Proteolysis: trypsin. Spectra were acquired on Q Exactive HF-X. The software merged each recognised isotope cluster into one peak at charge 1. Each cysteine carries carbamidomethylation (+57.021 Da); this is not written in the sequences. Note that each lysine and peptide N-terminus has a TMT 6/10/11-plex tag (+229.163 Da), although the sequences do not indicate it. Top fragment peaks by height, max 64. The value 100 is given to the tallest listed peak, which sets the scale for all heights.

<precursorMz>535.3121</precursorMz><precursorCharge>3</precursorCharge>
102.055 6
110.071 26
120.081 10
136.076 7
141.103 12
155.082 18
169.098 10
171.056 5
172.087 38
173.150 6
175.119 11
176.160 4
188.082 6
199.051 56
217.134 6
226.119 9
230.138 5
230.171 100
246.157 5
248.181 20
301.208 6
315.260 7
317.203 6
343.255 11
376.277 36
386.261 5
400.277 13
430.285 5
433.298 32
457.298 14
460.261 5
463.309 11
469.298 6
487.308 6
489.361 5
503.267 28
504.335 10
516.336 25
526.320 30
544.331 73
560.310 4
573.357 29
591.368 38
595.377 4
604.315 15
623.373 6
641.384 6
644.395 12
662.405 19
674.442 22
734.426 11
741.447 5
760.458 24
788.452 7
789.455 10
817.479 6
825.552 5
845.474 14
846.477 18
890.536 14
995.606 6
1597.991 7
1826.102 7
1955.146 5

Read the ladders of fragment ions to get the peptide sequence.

For the precursor at m/z 535.3121 in charge state 3+, the neutral mass is 1602.914 Da.

Series: y; read from: C-terminus; start: water plus a proton (19.018):
y1 376.277: +357.259 = K(+229.16)
y2 433.298: +57.021 = G
y4 591.368: +158.070 = tentatively A + S, or G + T, order unknown
y5 662.405: +71.037 = A
Last y -> MH+ (whole peptide): 941.52 = a gap (residues unknown)

b series read N-terminus first; origin at a proton (1.007):
b1 343.255: +342.248 = L/I with the terminal +229.16
b2 400.277: +57.022 = G
b3 457.298: +57.021 = G
b4 544.331: +87.033 = S
b5 641.384: +97.053 = P
b6 788.452: +147.068 = F
b7 845.474: +57.022 = G

b 845.474 plus y 662.405 differs from the neutral mass plus two protons by 97.05 = P

Reading, N- to C-terminus: LGGSPFGPA[158.070 Da]GK (unresolved stretches are given as masses). I and L are not distinguished.

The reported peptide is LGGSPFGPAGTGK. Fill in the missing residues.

GT weighs 158.069, for the gap of 158.070.
Whole peptide: calculated 1602.914 Da, measured 1602.914.

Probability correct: 0.99
Ions assigned: 230.17 tag ion, 544.33 b4, 591.37 y4, 376.28 y1, 433.30 y2, 526.32 b4-H2O, 573.36 y4-H2O, 516.34 y3-H2O, 760.46 a6, 662.41 y5, 457.30 b3, 845.47 b7, 400.28 b2, 644.40 y5-H2O, 343.26 b1, 120.08 immonium F, 226.12 internal GPA, 315.26 a1, 788.45 b6, 817.48 a7, 623.37 b5-H2O, 641.38 b5, 741.45 y6-H2O